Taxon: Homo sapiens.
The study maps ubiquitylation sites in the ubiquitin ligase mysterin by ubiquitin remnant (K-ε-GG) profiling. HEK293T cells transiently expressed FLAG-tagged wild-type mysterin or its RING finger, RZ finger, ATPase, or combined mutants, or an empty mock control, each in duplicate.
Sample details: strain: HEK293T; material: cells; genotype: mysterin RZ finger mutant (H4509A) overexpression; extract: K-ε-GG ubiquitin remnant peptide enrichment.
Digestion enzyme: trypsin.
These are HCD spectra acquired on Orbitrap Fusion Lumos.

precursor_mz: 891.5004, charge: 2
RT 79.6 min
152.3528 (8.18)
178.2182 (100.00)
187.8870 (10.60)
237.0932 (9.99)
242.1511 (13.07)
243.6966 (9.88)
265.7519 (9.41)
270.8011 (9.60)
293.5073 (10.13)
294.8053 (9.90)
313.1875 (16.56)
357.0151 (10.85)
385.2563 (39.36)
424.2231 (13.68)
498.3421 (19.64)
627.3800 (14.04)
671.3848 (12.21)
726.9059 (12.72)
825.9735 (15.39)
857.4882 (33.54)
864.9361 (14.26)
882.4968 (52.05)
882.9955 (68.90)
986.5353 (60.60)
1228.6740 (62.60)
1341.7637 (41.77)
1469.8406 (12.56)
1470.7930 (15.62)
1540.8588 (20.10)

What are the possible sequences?
QLAQIK[GG]EMVELPLR
How sure: 0.99
Lower-ranked matches: none

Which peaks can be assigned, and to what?
385.26 y3
498.34 y4
627.38 y5
857.49 y7
986.54 y8
1228.67 y9
1341.76 y10
671.38 y10²⁺
1540.86 y12
242.15 b2
313.19 b3
726.91 y11-NH3²⁺
424.22 b4-NH3
882.50 precursor-H2O²⁺
883.00 precursor-NH3²⁺

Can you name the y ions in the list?
y3, y4, y5, y7, y8, y9, y10 and y12.